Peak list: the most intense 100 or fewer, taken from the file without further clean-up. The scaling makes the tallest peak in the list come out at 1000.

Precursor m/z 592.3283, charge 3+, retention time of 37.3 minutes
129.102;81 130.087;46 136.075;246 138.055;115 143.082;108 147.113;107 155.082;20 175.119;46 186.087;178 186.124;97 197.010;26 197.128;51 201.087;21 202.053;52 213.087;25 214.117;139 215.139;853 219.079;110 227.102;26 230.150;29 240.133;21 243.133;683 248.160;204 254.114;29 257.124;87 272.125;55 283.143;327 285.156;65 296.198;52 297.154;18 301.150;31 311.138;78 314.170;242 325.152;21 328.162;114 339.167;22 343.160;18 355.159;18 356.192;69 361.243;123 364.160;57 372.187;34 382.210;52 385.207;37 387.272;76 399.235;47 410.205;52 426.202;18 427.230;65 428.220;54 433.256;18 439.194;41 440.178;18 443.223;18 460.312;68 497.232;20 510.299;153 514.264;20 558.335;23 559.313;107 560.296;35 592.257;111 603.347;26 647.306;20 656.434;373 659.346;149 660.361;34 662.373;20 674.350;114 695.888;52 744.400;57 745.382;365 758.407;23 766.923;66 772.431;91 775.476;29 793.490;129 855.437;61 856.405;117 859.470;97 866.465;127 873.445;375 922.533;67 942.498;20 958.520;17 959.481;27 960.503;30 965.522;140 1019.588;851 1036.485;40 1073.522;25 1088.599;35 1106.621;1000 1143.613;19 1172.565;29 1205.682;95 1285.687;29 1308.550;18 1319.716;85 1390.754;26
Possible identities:
- LEAAANVSPEHPVVITK (confident)
Modifications: none
Chemical formula: C79H131N21O25
Calculated monoisotopic mass: 1773.9625 Da
Precursor error: +0.3 ppm
Backbone bonds with an ion: 14 of 16
Protein: Carbamoyl phosphate synthase arginine-specific large chain, mitochondrial (SMACR_04331, A0A8S9A1H8)
Protein positions: 776-792
Precursor neutral mass: 1773.963 Da
Order not shown by the fragments: L1-E2, P12-V13
Annotated peaks: 129.102 [y1-H2O], 130.087 [y1-NH3], 143.082 [internal AA], 147.113 [y1], 186.087 [internal AN], 186.124 [internal NV-CO], 197.128 [internal PV], 201.087 [internal EA], 214.117 [internal NV], 215.139 [a2], 227.102 [internal PE], 230.150 [y2-H2O], 243.133 [b2], 248.160 [y2], 254.114 [internal EAA-H2O], 257.124 [internal AAN], 272.125 [internal EAA], 285.156 [internal ANV], 296.198 [internal PVV], 301.150 [internal NVS], 314.170 [b3], 328.162 [internal AAAN], 343.160 [internal EAAA], 356.192 [internal AANV], 361.243 [y3], 364.160 [internal PEH], 372.187 [internal ANVS], 385.207 [b4], 433.256 [internal HPVV], 460.312 [y4], 510.299 [y9++], 603.347 [y11++], 656.434 [y6], 659.346 [internal PEHPVV], 660.361 [y12++], 695.888 [y13++], 758.407 [y15-NH3++], 766.923 [y15++], 775.476 [y7-H2O], 793.490 [y7], 922.533 [y8], 1019.588 [y9], 1088.599 [y10-H2O], 1106.621 [y10], 1205.682 [y11], 1319.716 [y12], 1390.754 [y13]
Probably mixed in: FYQADGNVLR, 2+, precursor 591.80. Ions: 175.119 [y1], 311.138 [b2], 387.272 [y3], 439.194 [b3], 558.335 [y5], 744.400 [y7]

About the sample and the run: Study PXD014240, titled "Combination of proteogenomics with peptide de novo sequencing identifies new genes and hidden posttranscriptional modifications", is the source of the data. The sample analysed here came from Sordaria macrospora. The sample: strain: R19027 (wild type); genotype: wild type; genome: PRJNA391581; material: mycelium; time: 7 days; medium: BMM liquid medium; method: trypsin digestion, pH 8. Protease: trypsin.